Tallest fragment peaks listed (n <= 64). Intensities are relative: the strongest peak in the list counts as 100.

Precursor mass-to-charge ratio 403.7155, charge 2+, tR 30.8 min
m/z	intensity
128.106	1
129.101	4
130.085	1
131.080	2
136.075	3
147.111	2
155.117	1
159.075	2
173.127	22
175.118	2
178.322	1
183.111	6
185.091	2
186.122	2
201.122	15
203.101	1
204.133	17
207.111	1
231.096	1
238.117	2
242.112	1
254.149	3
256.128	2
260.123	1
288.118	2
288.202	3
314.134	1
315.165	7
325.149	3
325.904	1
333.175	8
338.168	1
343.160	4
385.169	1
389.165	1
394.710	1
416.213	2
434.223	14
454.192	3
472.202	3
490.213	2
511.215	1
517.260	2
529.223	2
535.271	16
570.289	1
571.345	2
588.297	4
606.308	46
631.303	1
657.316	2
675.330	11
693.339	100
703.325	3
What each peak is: y1 +K at 147.111 | y2 +G at 204.133 | y3 +E at 333.175 | y4 +T at 434.223 | y5 +T at 535.271 | y6 +A at 606.308 | y7 +S at 693.339 | b2 +IS at 201.122 | y1-18 at 129.101 | y1-17 at 130.085 | y2-18 at 186.122 | y3-18 at 315.165 | y4-18 at 416.213 | y5-18 at 517.260 | y6-18 at 588.297 | y7-18 at 675.330 | y7-18^2 at 338.168 | b2-18 at 183.111 | b3-18 at 254.149 | a2 at 173.127 | p-18^2 at 394.710 | int. SA-28 at 131.080 | int. SA at 159.075 | int. TT-18 at 185.091 | int. TT at 203.101 | int. TE at 231.096 | int. SAT-18 at 242.112 | int. SAT at 260.123 | int. TEG at 288.118 | int. TTEG at 389.165
Proposed peptides:
- ISATTEGK (prob. 0.99)
Mass error: -2.1 ppm
Explained intensity: 86%
Bonds covered: 7 of 7
Peptide ends: one end was not made by the enzyme
Stretches of unproven order: none

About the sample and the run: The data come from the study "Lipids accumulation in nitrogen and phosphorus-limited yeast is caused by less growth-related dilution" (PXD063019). The study's record names Yarrowia lipolytica and Rhodotorula toruloides. Recorded for this sample: strain: IFO0880; material: cells; method: label-free data-dependent acquisition, Orbitrap Fusion Lumos. Proteins were digested with trypsin. The method of fragmentation was HCD.